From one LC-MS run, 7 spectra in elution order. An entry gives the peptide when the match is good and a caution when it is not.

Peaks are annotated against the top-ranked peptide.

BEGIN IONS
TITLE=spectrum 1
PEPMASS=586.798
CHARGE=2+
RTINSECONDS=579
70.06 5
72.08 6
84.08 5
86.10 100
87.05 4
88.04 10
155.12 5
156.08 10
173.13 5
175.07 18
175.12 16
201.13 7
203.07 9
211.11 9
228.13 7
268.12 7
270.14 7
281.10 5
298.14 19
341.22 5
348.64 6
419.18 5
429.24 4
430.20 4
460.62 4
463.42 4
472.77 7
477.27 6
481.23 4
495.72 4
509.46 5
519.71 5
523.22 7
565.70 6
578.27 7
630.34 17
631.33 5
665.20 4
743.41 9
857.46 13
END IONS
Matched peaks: L/I immonium 86.10 | b3-18 298.14 | a2 175.07 | y5 630.34 | y1 175.12 | y7 857.46 | a1 88.04 | y6 743.41 | b2 203.07 | internal SL 201.13 | y8-17^2+ 477.27 | V immonium 72.08 | internal LNL 341.22 | N immonium 87.05 | y7^2+ 429.24 | b4 430.20
Peptide call: DSLNLNNQVR [0.99]

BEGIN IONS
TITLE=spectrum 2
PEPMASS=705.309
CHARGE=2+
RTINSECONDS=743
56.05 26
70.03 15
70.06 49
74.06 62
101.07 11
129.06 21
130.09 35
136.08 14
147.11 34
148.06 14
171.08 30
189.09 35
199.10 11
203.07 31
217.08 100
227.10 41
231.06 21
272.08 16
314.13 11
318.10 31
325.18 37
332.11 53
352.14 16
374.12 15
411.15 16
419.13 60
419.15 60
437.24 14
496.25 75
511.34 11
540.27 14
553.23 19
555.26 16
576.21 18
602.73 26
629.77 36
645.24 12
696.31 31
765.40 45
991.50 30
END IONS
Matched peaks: b2 217.08 | y8^2+ 496.25 | a1 74.06 | b3 332.11 | P immonium 70.06 | y6 765.40 | y1-17 130.09 | a2 189.09 | y1 147.11 | internal DDS 318.10 | prec-18^2+ 696.31 | y8 991.50 | y4 555.26 | Y immonium 136.08 | internal PEPI 437.24 | b6 645.24
Peptide call: TDDSPEPINYMK [0.80]

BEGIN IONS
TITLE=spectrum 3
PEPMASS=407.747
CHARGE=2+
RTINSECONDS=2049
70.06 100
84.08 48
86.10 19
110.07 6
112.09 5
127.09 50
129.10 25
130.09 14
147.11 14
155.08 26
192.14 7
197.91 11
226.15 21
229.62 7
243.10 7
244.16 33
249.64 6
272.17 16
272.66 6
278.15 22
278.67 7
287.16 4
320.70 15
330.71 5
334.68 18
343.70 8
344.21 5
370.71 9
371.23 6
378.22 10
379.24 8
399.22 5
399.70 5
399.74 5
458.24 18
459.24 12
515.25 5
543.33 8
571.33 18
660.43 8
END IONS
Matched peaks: none
Peptide call: not identified

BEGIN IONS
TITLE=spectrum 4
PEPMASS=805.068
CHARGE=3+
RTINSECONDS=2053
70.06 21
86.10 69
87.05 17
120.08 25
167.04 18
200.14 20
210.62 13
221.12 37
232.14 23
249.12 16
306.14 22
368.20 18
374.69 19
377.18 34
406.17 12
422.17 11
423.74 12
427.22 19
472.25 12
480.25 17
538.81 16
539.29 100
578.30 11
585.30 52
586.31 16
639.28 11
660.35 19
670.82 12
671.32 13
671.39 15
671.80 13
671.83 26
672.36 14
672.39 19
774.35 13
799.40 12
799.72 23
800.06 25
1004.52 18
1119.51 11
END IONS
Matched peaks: L/I immonium 86.10 | y10^2+ 585.30 | F immonium 120.08 | P immonium 70.06 | y5 660.35 | b3 368.20 | b8^2+ 480.25 | a1 87.05 | prec-17^3+ 799.40
Peptide call: NPRPFYLAGNNPQGQVWIEGR [0.60]

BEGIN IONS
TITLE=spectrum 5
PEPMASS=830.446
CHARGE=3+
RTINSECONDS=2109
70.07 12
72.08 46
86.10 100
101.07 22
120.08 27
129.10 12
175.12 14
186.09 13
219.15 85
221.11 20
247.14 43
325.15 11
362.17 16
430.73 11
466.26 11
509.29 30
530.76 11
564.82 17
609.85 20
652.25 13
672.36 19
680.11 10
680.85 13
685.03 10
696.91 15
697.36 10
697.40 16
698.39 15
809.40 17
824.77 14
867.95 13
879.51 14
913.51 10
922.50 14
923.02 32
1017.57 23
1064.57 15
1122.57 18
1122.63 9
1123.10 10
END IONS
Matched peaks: L/I immonium 86.10 | a2 219.15 | V immonium 72.08 | b2 247.14 | y9^2+ 509.29 | F immonium 120.08 | y9 1017.57 | b3 362.17 | y1 175.12 | y17^2+ 922.50 | prec-17^3+ 824.77 | internal GQ 186.09 | P immonium 70.07 | y17-18^2+ 913.51
Peptide call: VFDGQVSQGQLLSIPQGFSVVKR [0.60]

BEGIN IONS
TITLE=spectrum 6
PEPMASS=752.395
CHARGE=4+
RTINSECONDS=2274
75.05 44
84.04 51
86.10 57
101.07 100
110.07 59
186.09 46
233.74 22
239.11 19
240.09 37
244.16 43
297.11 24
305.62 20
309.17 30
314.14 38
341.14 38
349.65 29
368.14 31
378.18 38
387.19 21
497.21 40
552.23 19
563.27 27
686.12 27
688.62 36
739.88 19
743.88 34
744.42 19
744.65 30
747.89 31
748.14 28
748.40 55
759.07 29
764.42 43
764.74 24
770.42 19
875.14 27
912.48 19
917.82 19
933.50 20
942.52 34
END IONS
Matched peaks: a1 101.07 | H immonium 110.07 | L/I immonium 86.10 | prec-17^4+ M+1 748.40 | Q-17 immonium 84.04 | b2-17 240.09 | prec-18^4+ 747.89 | prec-17^4+ 748.14 | y16-17^2+ 933.50 | y20^3+ 770.42
Peptide call: QQQGQQGQQLQQVISRIYQTATHLPK [0.60]

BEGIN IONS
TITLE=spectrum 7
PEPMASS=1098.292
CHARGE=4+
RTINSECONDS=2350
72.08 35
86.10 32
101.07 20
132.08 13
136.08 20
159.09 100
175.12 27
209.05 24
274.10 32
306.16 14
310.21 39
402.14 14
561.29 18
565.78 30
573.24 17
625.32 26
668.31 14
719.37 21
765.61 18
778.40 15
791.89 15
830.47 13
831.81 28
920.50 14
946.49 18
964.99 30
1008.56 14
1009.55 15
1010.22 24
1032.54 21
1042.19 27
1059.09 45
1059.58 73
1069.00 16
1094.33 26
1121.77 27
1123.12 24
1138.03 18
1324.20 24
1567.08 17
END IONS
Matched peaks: W immonium 159.09 | y19^2+ 1059.09 | V immonium 72.08 | L/I immonium 86.10 | b3 274.10 | y1 175.12 | b13^2+ 625.32 | y20^2+ 1123.12 | Y immonium 136.08 | b12^2+ 561.29 | b15^2+ 791.89
Peptide call: TGDTIATHPGVAQWFYNDGNQPLVIVSVLDLASHQNQLDR [0.60]

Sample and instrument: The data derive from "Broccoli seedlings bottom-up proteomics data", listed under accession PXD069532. Species sampled: Brassica oleracea var. italica. The protease here was trypsin. Instrument used: 6550 iFunnel Q-TOF LC/MS. Fragmentation used: HCD.